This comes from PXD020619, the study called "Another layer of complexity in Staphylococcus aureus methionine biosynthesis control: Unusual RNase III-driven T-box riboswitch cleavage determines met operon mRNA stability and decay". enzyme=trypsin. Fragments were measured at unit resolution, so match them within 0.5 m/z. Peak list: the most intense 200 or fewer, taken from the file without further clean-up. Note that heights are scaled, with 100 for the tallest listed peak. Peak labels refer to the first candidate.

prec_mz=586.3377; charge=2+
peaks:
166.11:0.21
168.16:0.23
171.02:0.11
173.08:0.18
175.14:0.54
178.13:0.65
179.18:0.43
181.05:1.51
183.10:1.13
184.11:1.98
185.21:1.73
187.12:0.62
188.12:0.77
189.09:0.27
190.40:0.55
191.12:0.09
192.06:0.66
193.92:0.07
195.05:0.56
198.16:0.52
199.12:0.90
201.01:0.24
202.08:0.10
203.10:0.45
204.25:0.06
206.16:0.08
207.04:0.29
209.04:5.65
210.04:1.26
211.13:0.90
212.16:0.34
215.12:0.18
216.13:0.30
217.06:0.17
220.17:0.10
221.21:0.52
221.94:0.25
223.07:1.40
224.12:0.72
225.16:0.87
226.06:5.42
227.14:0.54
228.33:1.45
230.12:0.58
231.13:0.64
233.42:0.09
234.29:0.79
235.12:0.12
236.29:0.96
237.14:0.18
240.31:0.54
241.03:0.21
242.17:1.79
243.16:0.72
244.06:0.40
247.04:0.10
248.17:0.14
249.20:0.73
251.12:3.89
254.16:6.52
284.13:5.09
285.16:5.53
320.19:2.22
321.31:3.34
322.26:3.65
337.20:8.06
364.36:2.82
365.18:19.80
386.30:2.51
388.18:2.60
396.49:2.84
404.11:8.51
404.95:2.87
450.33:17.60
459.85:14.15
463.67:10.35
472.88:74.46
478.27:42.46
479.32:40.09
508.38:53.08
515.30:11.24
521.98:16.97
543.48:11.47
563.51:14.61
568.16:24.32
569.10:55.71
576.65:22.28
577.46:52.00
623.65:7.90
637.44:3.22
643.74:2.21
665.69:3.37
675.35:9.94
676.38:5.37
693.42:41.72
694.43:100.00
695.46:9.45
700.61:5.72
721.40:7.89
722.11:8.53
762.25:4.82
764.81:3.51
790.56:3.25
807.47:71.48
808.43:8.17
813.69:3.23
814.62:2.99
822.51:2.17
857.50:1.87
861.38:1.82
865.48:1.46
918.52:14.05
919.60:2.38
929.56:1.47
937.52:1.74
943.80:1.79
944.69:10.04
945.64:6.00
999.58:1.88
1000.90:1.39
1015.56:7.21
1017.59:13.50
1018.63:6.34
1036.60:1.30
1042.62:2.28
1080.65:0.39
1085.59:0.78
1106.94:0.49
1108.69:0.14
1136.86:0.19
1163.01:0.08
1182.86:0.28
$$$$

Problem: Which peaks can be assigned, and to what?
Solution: 254.16: y2 | 337.20: a4 | 364.36: y3-H2O | 365.18: b4 | 450.33: a5 | 459.85: b9^2+ | 472.88: y8^2+ | 478.27: b5 | 508.38: y9^2+ | 577.46: prec-H2O^2+ | 675.35: b7-H2O | 693.42: b7 | 694.43: y6 | 695.46: y6 iso1 | 807.47: y7 | 808.43: y7 iso1 | 918.52: b9 | 919.60: b9 iso1 | 944.69: y8 | 945.64: y8 iso1 | 1015.56: y9 | 1017.59: b10 | 1018.63: b10 iso1

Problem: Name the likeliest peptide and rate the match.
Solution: GVAHLTNPQVK(+8.01) - 99%

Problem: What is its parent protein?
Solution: Uncharacterized protein (NWMN_0860, A0A0H3K7T7), residues 510 to 520.

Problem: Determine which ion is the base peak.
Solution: The annotation at m/z 694.43 is y6, which stands for the last 6 residues (TNPQVK), charge 1+.

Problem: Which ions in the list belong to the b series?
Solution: b4, b5, b7, b9 and b10.

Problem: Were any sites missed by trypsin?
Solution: None were missed.